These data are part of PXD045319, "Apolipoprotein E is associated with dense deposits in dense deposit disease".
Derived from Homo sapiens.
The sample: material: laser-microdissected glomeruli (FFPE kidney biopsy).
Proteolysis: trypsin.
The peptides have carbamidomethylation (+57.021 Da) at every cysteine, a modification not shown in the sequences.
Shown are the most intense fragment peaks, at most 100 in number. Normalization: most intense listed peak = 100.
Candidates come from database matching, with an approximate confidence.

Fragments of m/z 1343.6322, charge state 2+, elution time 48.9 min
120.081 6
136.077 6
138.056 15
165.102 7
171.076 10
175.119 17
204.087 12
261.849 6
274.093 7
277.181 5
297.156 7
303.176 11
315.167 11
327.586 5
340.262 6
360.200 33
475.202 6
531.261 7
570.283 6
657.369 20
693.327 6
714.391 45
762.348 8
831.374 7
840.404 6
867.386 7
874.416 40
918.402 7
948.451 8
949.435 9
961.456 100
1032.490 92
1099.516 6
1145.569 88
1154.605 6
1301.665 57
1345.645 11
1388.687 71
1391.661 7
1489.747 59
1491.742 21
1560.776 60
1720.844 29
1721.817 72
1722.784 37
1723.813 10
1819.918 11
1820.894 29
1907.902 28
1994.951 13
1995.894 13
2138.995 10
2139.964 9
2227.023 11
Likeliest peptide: GGVTFSGSSSVCATSGVLASCGPSLGGAR
Estimated confidence: firm, 99%
Not ruled out: nothing close
PTMs: only the fixed ones
Elemental formula: C109H180N34O41S2
Calculated mass: 2685.2487 Da
Precursor mass error: +0.4 ppm
Intensity explained: 63%
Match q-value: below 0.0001
From protein: Keratin, type II cuticular Hb4 (KRT84, Q9NSB2)
Assigned peaks: 120.081 (F immonium) | 175.119 (y1) | 297.156 (b4-H2O) | 303.176 (y3) | 315.167 (b4) | 360.200 (y4) | 531.261 (b6-H2O) | 657.369 (y7) | 693.327 (b8) | 714.391 (y8) | 762.348 (b9-H2O) | 867.386 (b10) | 874.416 (y9) | 948.451 (b11-H2O) | 961.456 (y10) | 1032.490 (y11) | 1145.569 (y12) | 1301.665 (y14) | 1388.687 (y15) | 1489.747 (y16) | 1560.776 (y17)